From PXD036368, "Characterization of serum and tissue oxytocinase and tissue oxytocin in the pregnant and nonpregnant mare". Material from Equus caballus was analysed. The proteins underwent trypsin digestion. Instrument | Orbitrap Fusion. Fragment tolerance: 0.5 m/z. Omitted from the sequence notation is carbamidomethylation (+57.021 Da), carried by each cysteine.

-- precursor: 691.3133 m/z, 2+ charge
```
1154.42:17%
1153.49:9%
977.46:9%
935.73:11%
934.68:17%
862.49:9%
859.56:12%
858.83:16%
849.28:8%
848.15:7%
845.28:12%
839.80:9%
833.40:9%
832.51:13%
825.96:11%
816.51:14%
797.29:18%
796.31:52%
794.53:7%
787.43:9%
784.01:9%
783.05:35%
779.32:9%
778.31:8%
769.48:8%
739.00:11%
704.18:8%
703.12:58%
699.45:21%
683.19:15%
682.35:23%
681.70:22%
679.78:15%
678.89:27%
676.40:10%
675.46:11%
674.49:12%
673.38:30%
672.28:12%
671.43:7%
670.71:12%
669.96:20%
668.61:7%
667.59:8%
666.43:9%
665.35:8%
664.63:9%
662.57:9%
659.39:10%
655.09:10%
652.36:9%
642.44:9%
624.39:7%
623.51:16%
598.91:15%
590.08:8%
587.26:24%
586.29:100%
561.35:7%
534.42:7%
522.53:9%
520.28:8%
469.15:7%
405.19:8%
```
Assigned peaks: y4 (586.29), y5 (699.45), y6 (862.49), y7 (977.46), b3 (405.19), b4 (520.28), b6 (796.31), b6-H2O (778.31), b6-NH3 (779.32), y4 M+1 (587.26), b6 M+1 (797.29)
Proposed peptides: {"M(ox)EQDYLPWQR": "strong"}
PTMs: oxidation on M1
Molecular formula: C61H88N16O19S
Error: -0.9 ppm
Explained intensity: 28%
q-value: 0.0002
Protein: Aminopeptidase (ENPEP, F6XRR6)
Organism: Equus caballus
Measured neutral mass: 1380.612 Da
Order not shown by the fragments: M1-Q3, P7-R10